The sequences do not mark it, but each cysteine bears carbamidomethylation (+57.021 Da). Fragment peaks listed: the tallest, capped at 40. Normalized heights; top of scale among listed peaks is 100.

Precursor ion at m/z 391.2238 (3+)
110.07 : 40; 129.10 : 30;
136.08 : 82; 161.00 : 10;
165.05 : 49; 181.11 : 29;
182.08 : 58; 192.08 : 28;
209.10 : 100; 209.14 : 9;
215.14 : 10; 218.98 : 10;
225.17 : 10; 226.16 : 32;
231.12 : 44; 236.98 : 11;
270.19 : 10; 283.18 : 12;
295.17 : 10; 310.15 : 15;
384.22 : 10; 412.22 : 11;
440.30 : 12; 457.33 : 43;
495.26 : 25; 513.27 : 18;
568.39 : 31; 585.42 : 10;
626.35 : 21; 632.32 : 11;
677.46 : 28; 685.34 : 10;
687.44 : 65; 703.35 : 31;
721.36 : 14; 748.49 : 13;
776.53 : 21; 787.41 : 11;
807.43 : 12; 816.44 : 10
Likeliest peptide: RILGKHVADY - fairly high, 90%
PTMs: none | Molecular formula: C53H86N16O14 | Calculated mass: 1170.6509 Da | Matched intensity: 30% | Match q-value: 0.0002 | Organism: Caenorhabditis elegans | Termini: one end was not made by the enzyme
Ions assigned:
m/z 136.08: Y immonium
m/z 687.44: b6-H2O
m/z 182.08: y1
m/z 110.07: H immonium
m/z 568.39: b5
m/z 440.30: b4
m/z 270.19: b2

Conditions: The biological material was derived from Caenorhabditis elegans. Recorded for this sample: strain: syp-4::ha(ie29); gfp::cosa-1(meIs8); genotype: HA-tagged SYP-4, GFP-tagged COSA-1; material: meiotic nuclei from germline; time: young adult (48 hours after L1); medium: peptone-enriched nematode growth medium with E. coli OP50; treatment: bait: anti-HA antibody (SYP-4::HA); extract: anti-HA immunoprecipitation, in-gel digestion. Digestion enzyme: chymotrypsin.